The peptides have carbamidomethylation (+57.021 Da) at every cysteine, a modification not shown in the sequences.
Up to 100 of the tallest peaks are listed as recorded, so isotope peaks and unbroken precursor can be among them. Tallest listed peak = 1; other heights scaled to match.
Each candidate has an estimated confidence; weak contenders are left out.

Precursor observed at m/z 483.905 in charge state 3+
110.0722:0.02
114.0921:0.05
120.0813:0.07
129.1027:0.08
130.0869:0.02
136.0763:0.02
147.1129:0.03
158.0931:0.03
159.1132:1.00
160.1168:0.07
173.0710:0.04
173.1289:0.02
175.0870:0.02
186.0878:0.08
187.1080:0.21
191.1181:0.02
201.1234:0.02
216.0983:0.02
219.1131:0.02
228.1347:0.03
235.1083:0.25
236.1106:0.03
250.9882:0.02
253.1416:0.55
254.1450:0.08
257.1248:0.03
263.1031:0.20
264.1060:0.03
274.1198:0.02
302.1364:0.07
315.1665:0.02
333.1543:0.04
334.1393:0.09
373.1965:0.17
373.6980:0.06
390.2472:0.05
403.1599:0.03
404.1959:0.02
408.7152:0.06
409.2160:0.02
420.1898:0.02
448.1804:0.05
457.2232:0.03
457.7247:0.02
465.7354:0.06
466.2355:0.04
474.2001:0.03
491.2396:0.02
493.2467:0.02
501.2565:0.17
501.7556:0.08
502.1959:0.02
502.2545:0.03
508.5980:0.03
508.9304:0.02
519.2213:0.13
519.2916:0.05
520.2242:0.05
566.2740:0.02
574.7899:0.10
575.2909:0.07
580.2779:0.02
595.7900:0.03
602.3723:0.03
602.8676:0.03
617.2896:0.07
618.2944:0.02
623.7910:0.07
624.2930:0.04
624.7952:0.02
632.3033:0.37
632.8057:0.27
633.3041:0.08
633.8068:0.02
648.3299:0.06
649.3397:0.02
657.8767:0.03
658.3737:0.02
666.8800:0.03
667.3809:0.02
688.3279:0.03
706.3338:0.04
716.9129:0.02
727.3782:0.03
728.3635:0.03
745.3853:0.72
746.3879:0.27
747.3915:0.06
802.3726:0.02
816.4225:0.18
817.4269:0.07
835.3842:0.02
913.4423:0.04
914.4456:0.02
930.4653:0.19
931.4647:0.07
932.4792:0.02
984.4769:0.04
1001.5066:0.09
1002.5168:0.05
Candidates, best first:
1) SVDFANAPEESRK (confidence 0.99)
Monoisotopic mass: 1448.6896 Da
Share of listed intensity explained: 79%
Backbone bonds with an ion: 10 of 12
From protein: Serpin B3 (SERPINB3, P29508)
Residues: 133-145
Protein's organism: Homo sapiens
Order not shown by the fragments: S1-V2, S11-R12
Annotation:
y1	147.11
y3	390.25
y4	519.29
y5	648.33
y6	745.39
y6^2	373.20
y7	816.42
y7^2	408.72
y8	930.47
y8^2	465.74
y9	1001.51
y9^2	501.26
y10^2	574.79
y11^2	632.30
b2	187.11
b3	302.14
b8	802.37
y1-18	129.10
y1-17	130.09
y6-18	727.38
y6-17	728.36
y8-17	913.44
y8-17^2	457.22
y9-17	984.48
y10-17^2	566.27
y11-17^2	623.79
a2	159.11
int(AN-28)	158.09
int(AN)	186.09
int(FA-28)	191.12
int(FA)	219.11
int(DF-28)	235.11
int(ANA)	257.12
int(DF)	263.10
int(FAN)	333.15
int(DFA)	334.14
int(FANA)	404.20
int(DFAN)	448.18
F immonium	120.08
a2 isotope	160.12
int(DF-28) isotope	236.11
int(DF) isotope	264.11
y6^2 isotope	373.70
y7^2 isotope	409.22
y8-17^2 isotope	457.72
y8^2 isotope	466.24
y9^2 isotope	501.76
y9^2 2nd isotope	502.25
y10^2 isotope	575.29
y11-17^2 isotope	624.29
y11-17^2 2nd isotope	624.80
y11^2 isotope	632.81
y11^2 2nd isotope	633.30
y11^2 3rd isotope	633.81
y6 isotope	746.39
y6 2nd isotope	747.39
y7 isotope	817.43
y8-17 isotope	914.45
y8 isotope	931.46
y9 isotope	1002.52

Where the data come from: organism=Homo sapiens. Fragmentation: HCD.